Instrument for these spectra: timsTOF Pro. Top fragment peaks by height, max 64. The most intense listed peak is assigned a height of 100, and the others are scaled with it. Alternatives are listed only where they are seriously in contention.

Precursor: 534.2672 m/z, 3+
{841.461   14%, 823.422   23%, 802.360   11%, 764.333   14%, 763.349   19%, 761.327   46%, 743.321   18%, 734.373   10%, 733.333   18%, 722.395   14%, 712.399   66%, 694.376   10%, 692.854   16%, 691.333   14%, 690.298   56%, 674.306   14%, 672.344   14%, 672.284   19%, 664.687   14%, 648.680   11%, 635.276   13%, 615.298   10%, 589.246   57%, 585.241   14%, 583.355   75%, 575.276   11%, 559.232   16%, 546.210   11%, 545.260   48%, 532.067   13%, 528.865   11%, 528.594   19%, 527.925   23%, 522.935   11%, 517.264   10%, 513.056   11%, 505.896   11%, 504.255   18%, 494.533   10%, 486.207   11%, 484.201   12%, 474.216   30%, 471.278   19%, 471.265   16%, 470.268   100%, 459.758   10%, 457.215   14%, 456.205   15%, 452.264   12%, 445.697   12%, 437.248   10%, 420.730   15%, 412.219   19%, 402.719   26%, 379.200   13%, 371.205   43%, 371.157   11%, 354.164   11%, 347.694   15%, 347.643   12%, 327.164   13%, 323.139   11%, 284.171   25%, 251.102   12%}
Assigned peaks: 470.268 -> y4+, 583.355 -> y5+, 712.399 -> y6+, 589.246 -> b5+, 690.298 -> b6+, 761.327 -> b7+, 371.205 -> y3+, 474.216 -> b4+, 284.171 -> y2+, 823.422 -> y7-NH3+, 412.219 -> y7-NH3++, 672.284 -> b6-H2O+, 528.594 -> precursor-NH3+++, 743.321 -> b7-H2O+, 733.333 -> a7+, 692.854 -> y12++, 347.694 -> y6-H2O++, 456.205 -> b4-H2O+, 420.730 -> y7++, 327.164 -> b3-H2O+, 452.264 -> y4-H2O+, 694.376 -> y6-H2O+, 437.248 -> LVSH internal
Potential peptides:
1. SEKEDTAQELVSHK	firm
Precursor error: +3.6 ppm
Explained intensity: 55%
Bond coverage: 10 of 13
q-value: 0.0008
Protein match: Myosin-9 isoform X1 (LOC101513296, A0A3Q7YFX4)
Species: Cicer arietinum
Termini: one end was not made by the enzyme
Residues whose order the peaks leave open: S1-E2, K3-E4, H13-K14